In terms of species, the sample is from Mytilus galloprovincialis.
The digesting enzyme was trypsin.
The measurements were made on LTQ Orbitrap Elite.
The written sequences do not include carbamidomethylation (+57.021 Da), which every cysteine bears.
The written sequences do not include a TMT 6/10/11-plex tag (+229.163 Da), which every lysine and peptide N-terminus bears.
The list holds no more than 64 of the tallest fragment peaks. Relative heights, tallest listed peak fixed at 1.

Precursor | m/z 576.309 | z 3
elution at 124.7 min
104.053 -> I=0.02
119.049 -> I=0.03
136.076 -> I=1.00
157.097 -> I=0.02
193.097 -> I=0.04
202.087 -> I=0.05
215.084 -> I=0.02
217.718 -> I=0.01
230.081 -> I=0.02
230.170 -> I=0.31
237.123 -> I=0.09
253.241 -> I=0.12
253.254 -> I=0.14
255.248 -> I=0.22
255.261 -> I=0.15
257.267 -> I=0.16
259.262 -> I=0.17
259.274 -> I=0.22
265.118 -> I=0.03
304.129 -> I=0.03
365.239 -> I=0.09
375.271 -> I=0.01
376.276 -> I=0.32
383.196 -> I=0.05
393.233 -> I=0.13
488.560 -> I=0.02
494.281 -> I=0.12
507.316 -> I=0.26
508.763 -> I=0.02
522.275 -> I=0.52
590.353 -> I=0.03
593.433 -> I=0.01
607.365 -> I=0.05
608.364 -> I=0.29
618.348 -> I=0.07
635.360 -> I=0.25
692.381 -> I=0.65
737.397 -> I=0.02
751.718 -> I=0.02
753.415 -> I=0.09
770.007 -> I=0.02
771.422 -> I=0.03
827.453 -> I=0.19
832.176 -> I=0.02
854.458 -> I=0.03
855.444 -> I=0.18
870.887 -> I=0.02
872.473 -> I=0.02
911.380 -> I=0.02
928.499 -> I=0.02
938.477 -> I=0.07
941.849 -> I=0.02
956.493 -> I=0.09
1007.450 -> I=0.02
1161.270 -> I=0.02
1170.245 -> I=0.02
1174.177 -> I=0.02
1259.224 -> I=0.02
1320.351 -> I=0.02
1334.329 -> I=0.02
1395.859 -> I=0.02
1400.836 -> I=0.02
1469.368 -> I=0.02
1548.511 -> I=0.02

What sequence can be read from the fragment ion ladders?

The precursor ion at m/z 576.309 carries charge 3+, so its neutral mass is 1725.905 Da.

From the C-terminus, the y series, with water plus one proton (19.018) as its origin:
y1 376.276: +357.258 = K(+229.16)
y2 507.316: +131.040 = M
y3 608.364: +101.048 = T
y4 771.422: +163.058 = Y
y5 872.473: +101.051 = T
From the last y ion to the whole peptide (MH+): 854.44 = a gap (residues unknown)

b ions in order from the N-terminus, measured from a proton (1.007):
b1 393.233: +392.226 = Y with the terminal +229.16
b2 522.275: +129.042 = E
b3 635.360: +113.085 = L/I
b4 692.381: +57.021 = G
b5 855.444: +163.063 = Y
b6 956.493: +101.049 = T

The matched peptide reads YELGYTYTMK and has a calculated mass of 1725.905 Da. The masses do not tell L from I, so that choice is not read from the ladders.

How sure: 0.99
Peak labels:
  104.053 M immonium
  136.076 Y immonium
  230.170 tag ion
  237.123 internal YT-CO
  265.118 internal YT
  365.239 a1
  376.276 y1
  393.233 b1
  494.281 a2
  507.316 y2
  522.275 b2
  590.353 y3-H2O
  607.365 a3
  608.364 y3
  635.360 b3
  692.381 b4
  753.415 y4-H2O
  771.422 y4
  827.453 a5
  854.458 y5-H2O
  855.444 b5
  872.473 y5
  928.499 a6
  938.477 b6-H2O
  956.493 b6